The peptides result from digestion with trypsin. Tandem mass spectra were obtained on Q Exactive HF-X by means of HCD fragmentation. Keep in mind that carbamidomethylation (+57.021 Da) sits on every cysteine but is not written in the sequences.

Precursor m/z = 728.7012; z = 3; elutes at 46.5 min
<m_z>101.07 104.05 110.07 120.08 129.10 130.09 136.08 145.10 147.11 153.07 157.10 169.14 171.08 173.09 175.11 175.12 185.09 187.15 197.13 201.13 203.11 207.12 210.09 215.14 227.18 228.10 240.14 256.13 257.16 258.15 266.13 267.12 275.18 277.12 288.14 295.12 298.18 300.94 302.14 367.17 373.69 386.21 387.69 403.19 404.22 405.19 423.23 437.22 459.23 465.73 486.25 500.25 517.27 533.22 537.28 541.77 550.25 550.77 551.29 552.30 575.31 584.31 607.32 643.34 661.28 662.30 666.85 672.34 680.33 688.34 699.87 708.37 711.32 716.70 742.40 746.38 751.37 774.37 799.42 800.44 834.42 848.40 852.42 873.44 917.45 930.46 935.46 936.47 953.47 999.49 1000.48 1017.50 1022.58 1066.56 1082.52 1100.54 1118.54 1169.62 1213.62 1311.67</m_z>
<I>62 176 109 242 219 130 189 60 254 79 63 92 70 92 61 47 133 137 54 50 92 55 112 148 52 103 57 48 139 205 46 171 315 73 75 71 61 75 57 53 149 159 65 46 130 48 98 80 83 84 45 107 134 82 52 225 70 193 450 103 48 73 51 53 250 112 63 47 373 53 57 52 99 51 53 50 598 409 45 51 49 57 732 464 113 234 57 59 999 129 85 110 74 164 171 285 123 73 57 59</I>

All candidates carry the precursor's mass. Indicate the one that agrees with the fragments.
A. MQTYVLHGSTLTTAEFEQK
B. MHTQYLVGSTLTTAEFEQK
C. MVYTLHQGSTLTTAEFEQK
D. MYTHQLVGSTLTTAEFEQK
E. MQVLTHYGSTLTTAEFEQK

It is D, MYTHQLVGSTLTTAEFEQK. How many b and y ions does each candidate match? 18 for A, 21 for B, 18 for C, 23 for D and 18 for E.

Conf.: almost certain
Peak labels: {"953.47": "y8", "852.42": "y7", "751.37": "y6", "873.44": "b7", "551.29": "y4", "774.37": "b6", "680.33": "y5", "275.18": "y2", "1100.54": "b10-H2O", "147.11": "y1", "661.28": "b5", "120.08": "imm(F)", "930.46": "b8", "129.10": "y1-H2O", "258.15": "y2-NH3", "550.77": "b10-H2O++", "136.08": "imm(Y)", "104.05": "imm(M)", "267.12": "a2", "1066.56": "y9", "386.21": "y3-H2O", "215.14": "TL internal", "257.16": "y2-H2O", "187.15": "TL-CO internal", "185.09": "TT-H2O internal", "130.09": "y1-NH3", "404.22": "y3", "999.49": "b9-H2O", "1118.54": "b10", "1017.50": "b9", "110.07": "imm(H)", "500.25": "b9-H2O++", "203.11": "TT internal", "173.09": "TA internal", "1000.48": "b9-NH3", "465.73": "b8++", "533.22": "b4", "437.22": "b7++", "584.31": "y10++", "277.12": "EF internal", "295.12": "b2", "387.69": "b6++", "157.10": "VG internal", "666.85": "b12++", "101.07": "imm(Q)", "175.11": "TT-CO internal", "145.10": "TA-CO internal", "1311.67": "y12", "936.47": "y8-H2O iso1", "935.46": "y8-H2O", "1213.62": "b11-H2O", "302.14": "TAE internal", "197.13": "TL-H2O internal", "708.37": "b13-H2O++", "607.32": "b11-H2O++", "834.42": "y7-H2O", "575.31": "y10-H2O++", "403.19": "TTAE internal", "266.13": "HQ internal"}